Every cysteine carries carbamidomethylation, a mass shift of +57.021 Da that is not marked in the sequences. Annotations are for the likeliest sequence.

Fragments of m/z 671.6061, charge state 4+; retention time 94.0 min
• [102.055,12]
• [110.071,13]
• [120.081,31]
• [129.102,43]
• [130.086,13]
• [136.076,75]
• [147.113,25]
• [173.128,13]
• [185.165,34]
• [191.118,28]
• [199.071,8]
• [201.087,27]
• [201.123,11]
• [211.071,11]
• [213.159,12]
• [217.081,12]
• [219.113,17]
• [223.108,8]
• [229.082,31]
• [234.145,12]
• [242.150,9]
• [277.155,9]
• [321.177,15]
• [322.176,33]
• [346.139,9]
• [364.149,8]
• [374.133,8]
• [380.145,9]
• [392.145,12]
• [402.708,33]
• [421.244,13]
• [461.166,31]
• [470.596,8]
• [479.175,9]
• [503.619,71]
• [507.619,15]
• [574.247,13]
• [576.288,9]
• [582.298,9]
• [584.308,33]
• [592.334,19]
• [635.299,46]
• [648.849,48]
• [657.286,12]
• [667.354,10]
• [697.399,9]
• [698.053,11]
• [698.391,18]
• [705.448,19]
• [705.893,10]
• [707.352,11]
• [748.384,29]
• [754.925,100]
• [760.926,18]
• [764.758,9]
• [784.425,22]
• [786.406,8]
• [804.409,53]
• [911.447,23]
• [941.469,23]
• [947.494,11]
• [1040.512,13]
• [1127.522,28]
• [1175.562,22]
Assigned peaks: 147.113 y1, 234.145 y2, 321.177 y3, 592.334 y6, 707.352 y7, 804.409 y8, 402.708 y8++, 941.469 y9, 648.849 y12++, 470.596 y13+++, 754.925 y14++, 503.619 y14+++, 1175.562 b9, 129.102 y1-H2O, 130.086 y1-NH3, 786.406 y8-H2O, 576.288 y11-NH3++, 667.354 precursor-NH3++++, 173.128 internal-SI-CO, 185.165 internal-VL-CO, 199.071 internal-DT-H2O, 201.123 internal-SI, 213.159 internal-VL, 217.081 internal-DT, 277.155 internal-IY, 102.055 E immonium, 110.071 H immonium, 136.076 Y immonium
First choice: (ac)-ESYSIYVYKVLKQVHPDTGISSK [0.50] or ESYSIYVYK(ac)VLKQVHPDTGISSK [0.40]
Localization is not certain.

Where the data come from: Taxon: Homo sapiens. Sample conditions: material: prostate tissue, FFPE radical prostatectomy; extract: whole cell protein extract, FASP digest; method: super-SILAC spike-in, SAX fractionation, Q Exactive. The protease used was trypsin. Dissociation method: HCD.